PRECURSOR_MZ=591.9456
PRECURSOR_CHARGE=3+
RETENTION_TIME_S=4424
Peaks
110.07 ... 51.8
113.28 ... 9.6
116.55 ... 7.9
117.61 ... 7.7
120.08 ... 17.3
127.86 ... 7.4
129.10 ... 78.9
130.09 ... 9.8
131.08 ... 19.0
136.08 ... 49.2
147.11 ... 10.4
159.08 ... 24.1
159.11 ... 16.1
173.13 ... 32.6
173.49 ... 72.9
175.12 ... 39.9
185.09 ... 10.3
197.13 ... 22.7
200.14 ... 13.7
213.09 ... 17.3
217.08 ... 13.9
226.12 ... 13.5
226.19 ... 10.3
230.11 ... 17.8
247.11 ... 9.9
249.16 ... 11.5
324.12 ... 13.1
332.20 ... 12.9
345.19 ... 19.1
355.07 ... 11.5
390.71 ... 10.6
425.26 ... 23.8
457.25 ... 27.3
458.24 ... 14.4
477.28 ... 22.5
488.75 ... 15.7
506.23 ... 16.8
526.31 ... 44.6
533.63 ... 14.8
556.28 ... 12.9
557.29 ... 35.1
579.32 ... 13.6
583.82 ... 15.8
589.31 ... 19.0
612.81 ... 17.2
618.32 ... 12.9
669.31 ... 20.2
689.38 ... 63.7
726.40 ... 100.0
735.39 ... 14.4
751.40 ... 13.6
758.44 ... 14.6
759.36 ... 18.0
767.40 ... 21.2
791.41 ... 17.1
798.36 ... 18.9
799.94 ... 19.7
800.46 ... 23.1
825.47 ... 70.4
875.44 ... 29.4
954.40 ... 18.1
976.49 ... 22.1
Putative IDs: {"ASVHC[Carboxymethyl]LETGEYTHIR": "confident, 99%"}
Molecular formula: C75H116N22O26S | Calculated mass: 1772.8152 Da | Bonds covered: 9 of 14 | Source protein: THO complex subunit 2 (THOC2, Q8NI27) | Residues: 1107-1121 | Species: Homo sapiens
Fragment matches:
- immonium H, 110.07
- a2, 131.08
- immonium Y, 136.08
- b2, 159.08
- y1, 175.12
- y5²⁺, 345.19
- y3, 425.26
- y8²⁺, 488.75
- y12³⁺, 506.23
- y4, 526.31
- b6, 669.31
- y5, 689.38
- b7, 798.36
- y7, 875.44
- y8, 976.49

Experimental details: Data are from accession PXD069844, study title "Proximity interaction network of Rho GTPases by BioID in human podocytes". In terms of species, the sample is from Homo sapiens. Sample details: material: immortalized podocytes, streptavidin pulldown; treatment: BioID bait Rac1; genotype: wild type. The enzyme used for digestion was trypsin. Note that the instrument was Orbitrap Fusion.